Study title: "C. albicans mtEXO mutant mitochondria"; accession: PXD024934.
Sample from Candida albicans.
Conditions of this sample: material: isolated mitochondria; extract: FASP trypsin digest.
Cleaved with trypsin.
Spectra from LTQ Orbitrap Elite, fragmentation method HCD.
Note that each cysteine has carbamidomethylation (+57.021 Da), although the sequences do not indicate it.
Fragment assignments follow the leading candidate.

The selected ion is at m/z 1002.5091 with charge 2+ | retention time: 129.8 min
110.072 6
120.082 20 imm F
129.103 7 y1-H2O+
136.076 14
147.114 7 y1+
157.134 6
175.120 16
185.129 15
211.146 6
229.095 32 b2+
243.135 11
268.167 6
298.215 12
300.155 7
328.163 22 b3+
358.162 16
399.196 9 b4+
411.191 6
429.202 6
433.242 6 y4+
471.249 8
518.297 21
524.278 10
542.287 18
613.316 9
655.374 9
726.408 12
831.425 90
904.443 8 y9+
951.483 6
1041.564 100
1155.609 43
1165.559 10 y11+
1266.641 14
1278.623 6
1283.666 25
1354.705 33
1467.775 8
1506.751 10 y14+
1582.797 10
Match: NNVAVDIINFGEEGVNTAK
Posterior probability: 0.99
PTMs: none | Molecular formula: C86H138N24O31 | Calculated monoisotopic mass: 2002.9960 Da | Share of listed intensity explained: 19% | Bond coverage: 8 of 18 | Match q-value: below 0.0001 | Protein match: Proteasome regulatory particle base subunit (RPN10, Q59X29) | Protein's organism: Candida albicans | Residues whose order the peaks leave open: D6-I8, N9-F10, G11-V15, N16-A18